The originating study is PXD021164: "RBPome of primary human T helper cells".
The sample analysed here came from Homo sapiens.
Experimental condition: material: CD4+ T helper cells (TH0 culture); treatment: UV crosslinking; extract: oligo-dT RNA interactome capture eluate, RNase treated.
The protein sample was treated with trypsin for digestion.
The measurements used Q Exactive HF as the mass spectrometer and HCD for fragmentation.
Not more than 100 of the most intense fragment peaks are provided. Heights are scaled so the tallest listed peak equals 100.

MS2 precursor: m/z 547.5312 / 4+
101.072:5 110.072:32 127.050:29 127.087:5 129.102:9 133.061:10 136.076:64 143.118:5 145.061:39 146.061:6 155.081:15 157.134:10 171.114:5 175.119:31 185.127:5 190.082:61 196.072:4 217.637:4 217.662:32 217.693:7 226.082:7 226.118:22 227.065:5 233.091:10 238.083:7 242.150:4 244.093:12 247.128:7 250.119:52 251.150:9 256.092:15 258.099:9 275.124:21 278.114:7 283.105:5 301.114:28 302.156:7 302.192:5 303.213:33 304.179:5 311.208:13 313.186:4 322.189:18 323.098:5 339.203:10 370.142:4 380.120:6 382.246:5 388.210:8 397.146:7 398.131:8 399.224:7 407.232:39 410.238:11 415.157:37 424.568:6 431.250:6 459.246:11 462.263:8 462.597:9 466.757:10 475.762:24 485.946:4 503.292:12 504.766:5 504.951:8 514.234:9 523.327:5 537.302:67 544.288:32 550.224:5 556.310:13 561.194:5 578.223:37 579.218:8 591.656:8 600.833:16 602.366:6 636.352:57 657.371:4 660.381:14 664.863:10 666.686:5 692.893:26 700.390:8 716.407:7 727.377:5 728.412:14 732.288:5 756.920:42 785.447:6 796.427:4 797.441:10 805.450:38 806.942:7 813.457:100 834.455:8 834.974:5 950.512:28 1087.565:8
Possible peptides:
#1 D[Carbamidomethyl]QNYPGAIAIHHPNVAEKR [uncertain, 50%]
#2 [Carbamidomethyl]-DQNYPGAIAIHHPNVAEKR [outside chance, 10%]
Same sequence; the site is what is uncertain.
Observed mass: 2186.096 Da
Marked peaks for the leading candidate:
* 101.07 = imm Q
* 110.07 = imm H
* 127.09 = int. PG-CO
* 136.08 = imm Y
* 143.12 = int. VA-CO
* 145.06 = a1
* 155.08 = int. PG
* 157.13 = int. AI-CO
* 171.11 = int. VA
* 175.12 = y1
* 185.13 = int. AI
* 226.12 = int. PGA
* 242.15 = int. GAI
* 247.13 = int. HH-CO
* 250.12 = int. NY-CO
* 251.15 = int. IH
* 275.12 = int. HH
* 278.11 = int. NY
* 283.11 = b2-H2O
* 301.11 = b2
* 303.21 = y2
* 313.19 = int. GAIA
* 322.19 = int. AIH
* 339.20 = int. PGAI
* 388.21 = int. IHH
* 397.15 = b3-H2O
* 398.13 = b3-NH3
* 407.23 = y7^2
* 410.24 = int. PGAIA
* 415.16 = b3
* 424.57 = y11^3
* 459.25 = int. AIHH
* 462.26 = y12^3
* 462.60 = y12^3 isotope
* 466.76 = y8-H2O^2
* 475.76 = y8^2
* 485.95 = y13^3
* 503.29 = y4
* 504.95 = y14^3
* 523.33 = int. PGAIAI
* 537.30 = y15^3
* 544.29 = y9^2
* 550.22 = a4
* 561.19 = b4-NH3
* 578.22 = b4
* 591.66 = y16^3
* 600.83 = y10^2
* 602.37 = y5
* 636.35 = y11^2
* 692.89 = y12^2
* 716.41 = y6
* 728.41 = y13^2
* 732.29 = b6
* 756.92 = y14^2
* 796.43 = y7-NH3
* 805.45 = y15^2
* 813.46 = y7
* 950.51 = y8
* 1087.57 = y9